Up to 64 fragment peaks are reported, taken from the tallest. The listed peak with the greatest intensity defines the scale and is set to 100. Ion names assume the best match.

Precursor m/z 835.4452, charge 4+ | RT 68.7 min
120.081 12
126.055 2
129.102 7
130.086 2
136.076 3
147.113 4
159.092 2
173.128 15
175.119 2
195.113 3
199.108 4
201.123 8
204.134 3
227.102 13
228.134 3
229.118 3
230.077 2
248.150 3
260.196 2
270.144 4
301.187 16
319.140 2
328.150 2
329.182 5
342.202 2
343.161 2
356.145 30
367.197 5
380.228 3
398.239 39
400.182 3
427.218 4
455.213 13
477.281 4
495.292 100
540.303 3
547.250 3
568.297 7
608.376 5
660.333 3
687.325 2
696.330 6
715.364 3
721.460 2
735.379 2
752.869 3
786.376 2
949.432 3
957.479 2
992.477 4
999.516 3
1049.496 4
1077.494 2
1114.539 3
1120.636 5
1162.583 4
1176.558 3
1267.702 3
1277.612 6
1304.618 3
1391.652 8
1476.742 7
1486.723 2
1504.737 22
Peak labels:
- y5+, 495.292
- y4+, 398.239
- int PEE, 356.145
- b14+, 1504.737
- y3+, 301.187
- a2+, 173.128
- int PE, 227.102
- int PEEV, 455.213
- F immonium, 120.081
- b13+, 1391.652
- b2+, 201.123
- a14+, 1476.742
- int PEEVL, 568.297
- y1-H2O+, 129.102
- b11+, 1277.612
- b13++, 696.330
- y6+, 608.376
- y11+, 1120.636
- b3+, 329.182
- int PE-CO, 199.108
- b10+, 1162.583
- y1+, 147.113
- b8+, 992.477
- b9+, 1049.496
- y12+, 1267.702
- int PP, 195.113
- y2+, 204.134
- int GNLD, 400.182
- Y immonium, 136.076
- int PEEVLF, 715.364
- int LD, 229.118
- b14++, 752.869
- y5++, 248.150
- int NL, 228.134
- y4-H2O+, 380.228
- int EVL, 342.202
- int FGN, 319.140
- y1-NH3+, 130.086
- int NLD, 343.161
- b13-H2O++, 687.325
- int DGG, 230.077
- y7+, 721.460
- b6+, 735.379
- b14-H2O+, 1486.723
Proposed peptide: SLQYSRQEGLDGGLPEEVLFGNLDLLPPPGK, probability 90%
Mods: none; Theoretical neutral mass: 3337.7194 Da; Explained intensity: 88%; Protein match: Cell cycle and apoptosis regulator protein 2 (CCAR2, Q8N163); Protein positions: 758-788; Taxon: Homo sapiens

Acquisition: The sample material stems from Homo sapiens. Conditions of this sample: clinical group: histologically normal; time: fetal; material: testis; extract: basic reversed-phase peptide fractionation; method: basic reversed-phase fractionation, LTQ Orbitrap Elite; fraction: 25. The peptides come from proteins digested with trypsin. Tandem mass spectra were obtained by HCD.